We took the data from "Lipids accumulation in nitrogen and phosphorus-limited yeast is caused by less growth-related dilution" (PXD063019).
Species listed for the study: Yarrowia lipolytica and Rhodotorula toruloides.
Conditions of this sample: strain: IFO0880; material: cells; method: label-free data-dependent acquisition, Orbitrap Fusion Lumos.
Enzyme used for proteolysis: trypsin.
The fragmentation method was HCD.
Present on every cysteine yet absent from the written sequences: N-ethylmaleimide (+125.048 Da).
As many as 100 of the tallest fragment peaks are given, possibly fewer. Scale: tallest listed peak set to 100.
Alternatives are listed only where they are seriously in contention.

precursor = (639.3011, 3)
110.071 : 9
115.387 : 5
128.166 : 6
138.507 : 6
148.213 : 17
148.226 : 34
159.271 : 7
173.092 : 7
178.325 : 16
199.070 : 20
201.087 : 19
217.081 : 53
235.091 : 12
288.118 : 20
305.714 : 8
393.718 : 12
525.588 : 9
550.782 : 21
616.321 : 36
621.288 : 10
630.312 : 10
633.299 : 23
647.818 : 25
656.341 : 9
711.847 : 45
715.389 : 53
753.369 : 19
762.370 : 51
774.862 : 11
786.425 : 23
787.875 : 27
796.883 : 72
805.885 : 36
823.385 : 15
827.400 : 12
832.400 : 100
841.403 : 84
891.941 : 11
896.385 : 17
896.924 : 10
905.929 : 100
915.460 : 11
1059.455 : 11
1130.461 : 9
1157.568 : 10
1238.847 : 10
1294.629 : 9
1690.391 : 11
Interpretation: RQPYAVAENAGHQTSAES - very strong
Mods: none
Theoretical neutral mass: 1914.8820 Da
Mass error: -0.3 ppm
Measured neutral mass: 1914.881 Da
Cleavage: one end was not made by the enzyme
Peak identities:
ion	m/z
imm H	110.071
internal AE-CO	173.092
internal AE	201.087
y2-H2O+	217.081
y2+	235.091
y3-H2O+	288.118
b7++	393.718
b10++	550.782
b5+	616.321
prec-H2O+++	633.299
b12++	647.818
b13++	711.847
b6+	715.389
b14-H2O++	753.369
b14++	762.370
b7+	786.425
b15-H2O++	796.883
b15++	805.885
b16-H2O++	832.400
b16++	841.403
b17-H2O++	896.924
b17++	905.929
b8+	915.460
y11+	1130.461
b11+	1157.568
b12+	1294.629